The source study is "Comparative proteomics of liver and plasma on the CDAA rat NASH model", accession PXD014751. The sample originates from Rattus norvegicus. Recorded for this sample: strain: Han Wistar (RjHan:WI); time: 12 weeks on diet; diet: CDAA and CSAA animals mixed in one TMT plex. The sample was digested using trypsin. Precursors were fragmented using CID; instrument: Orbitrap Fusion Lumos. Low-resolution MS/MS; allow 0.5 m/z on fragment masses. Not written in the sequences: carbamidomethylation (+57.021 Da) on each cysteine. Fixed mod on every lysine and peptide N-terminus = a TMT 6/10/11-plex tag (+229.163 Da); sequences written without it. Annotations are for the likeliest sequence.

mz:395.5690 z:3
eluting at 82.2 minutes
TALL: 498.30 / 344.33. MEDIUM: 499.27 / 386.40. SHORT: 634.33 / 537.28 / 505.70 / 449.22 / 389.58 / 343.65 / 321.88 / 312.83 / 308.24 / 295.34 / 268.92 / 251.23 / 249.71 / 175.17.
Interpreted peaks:
b2^2: 251.23
b4^2: 344.33
b1: 386.40
y4: 498.30
y4 13C: 499.27
b7^2: 505.70
Best hit: RDADPILR
Certainty: near certain
Modified residues: only the fixed ones
Molecular formula: C48[13C]4H90N15[15N]O15
Intensity explained: 89%
Cleavages seen: 4 of 7
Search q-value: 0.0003
Protein: Carbamoyl-phosphate synthase [ammonia], mitochondrial (Cps1, P07756)
Protein positions: 1319-1326
Taxon: Rattus norvegicus
Precursor neutral mass: 1183.685 Da
Residues whose order the peaks leave open: A3-D4, P5-L7